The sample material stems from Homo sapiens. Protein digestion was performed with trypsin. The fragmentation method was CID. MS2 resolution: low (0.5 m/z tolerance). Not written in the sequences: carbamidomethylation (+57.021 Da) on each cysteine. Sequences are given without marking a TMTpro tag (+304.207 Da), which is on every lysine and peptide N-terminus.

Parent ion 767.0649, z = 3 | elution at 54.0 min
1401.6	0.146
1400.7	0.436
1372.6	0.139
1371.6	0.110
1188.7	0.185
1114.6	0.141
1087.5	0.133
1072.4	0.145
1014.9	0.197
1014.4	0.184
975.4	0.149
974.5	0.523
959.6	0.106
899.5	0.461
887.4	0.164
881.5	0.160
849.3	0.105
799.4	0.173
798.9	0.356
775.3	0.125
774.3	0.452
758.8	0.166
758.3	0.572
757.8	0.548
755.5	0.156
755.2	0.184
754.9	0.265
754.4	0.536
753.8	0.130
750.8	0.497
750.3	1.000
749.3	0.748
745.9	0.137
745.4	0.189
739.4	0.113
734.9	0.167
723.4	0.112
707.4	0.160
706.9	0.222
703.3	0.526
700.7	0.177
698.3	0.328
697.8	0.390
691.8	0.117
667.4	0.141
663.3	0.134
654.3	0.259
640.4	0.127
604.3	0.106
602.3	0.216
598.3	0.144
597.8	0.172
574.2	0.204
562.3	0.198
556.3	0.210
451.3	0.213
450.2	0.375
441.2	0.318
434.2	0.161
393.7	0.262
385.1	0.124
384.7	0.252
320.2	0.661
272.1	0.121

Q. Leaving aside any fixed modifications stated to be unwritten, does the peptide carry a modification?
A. None to report.

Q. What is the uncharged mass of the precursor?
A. By the relation M = (m/z − 1.00728) × 3, M is 2298.173 Da.

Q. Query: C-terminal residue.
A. Arginine, written R.

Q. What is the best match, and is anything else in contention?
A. EQHSLPDTLSIATSNEPR (prob. 0.99)

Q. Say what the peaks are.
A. 757.8 is y14²⁺; 754.4 is b11-H2O²⁺; 703.3 is y6; 974.5 is y9; 899.5 is b5; 774.3 is y7; 1400.7 is y13; 697.8 is b10-H2O²⁺; 450.2 is b5²⁺; 798.9 is b12²⁺; 393.7 is b4²⁺; 706.9 is b10²⁺; 602.3 is y5; 556.3 is b7²⁺; 562.3 is b2; 1014.9 is b16²⁺; 1188.7 is y11; 887.4 is y8; 434.2 is b1; 881.5 is b5-H2O; 975.4 is y9+i; 1401.6 is y13+i; 663.3 is b9²⁺; 1087.5 is y10; 775.3 is y7+i; 272.1 is y2; 691.8 is y13-H2O²⁺; 849.3 is b13²⁺

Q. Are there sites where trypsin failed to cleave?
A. None present.

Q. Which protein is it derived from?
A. Zinc finger protein 507 (ZNF507, Q8TCN5), residues 718 to 735.